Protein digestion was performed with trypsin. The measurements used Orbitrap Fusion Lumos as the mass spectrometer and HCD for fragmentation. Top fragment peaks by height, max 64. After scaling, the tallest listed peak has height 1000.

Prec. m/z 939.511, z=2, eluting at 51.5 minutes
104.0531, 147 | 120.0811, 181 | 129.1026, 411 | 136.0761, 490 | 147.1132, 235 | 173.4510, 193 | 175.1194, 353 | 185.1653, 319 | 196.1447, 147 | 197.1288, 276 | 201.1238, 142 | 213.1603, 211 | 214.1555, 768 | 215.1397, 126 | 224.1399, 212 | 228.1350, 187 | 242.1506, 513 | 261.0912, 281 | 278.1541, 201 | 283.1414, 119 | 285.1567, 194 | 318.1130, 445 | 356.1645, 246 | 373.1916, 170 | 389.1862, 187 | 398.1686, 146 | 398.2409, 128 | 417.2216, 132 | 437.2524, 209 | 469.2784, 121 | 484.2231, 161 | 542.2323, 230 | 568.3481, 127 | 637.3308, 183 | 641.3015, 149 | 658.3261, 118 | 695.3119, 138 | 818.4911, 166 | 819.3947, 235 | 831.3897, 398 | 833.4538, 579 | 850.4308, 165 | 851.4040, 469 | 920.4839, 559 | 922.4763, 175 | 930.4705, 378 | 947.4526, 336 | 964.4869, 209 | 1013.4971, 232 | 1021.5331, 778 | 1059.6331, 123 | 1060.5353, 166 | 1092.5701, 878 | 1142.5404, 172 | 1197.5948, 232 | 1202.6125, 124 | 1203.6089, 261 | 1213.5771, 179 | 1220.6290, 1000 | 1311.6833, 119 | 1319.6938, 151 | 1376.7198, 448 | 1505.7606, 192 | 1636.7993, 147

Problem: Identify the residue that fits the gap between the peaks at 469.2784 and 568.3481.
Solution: The separation is 99.0697, consistent with valine (V) at residue mass 99.0684.

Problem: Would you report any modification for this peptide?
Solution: No, nothing to report.

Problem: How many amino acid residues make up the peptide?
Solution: A total of 19 residues.

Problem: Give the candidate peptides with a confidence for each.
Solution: LAGGVAVLHIGAPSEVEMK
Probability correct: 0.99

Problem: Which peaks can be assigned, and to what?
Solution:
214.1555	a3
242.1506	b3
129.1026	y1-H2O
947.4526	y9
147.1132	y1
819.3947	y7
1197.5948	y11
224.1399	b3-H2O
278.1541	y2
285.1567	AGGV internal
389.1862	y3-H2O
228.1350	GVA internal
1060.5353	y10
818.4911	b9
104.0531	immonium M
398.2409	b5
568.3481	b7
1059.6331	b12
469.2784	b6
Likely co-fragmented peptide: YSISNTAEYGDYITGPK [z=2] - y8 850.4308, y9 1013.4971, y10 1142.5404, y11 1213.5771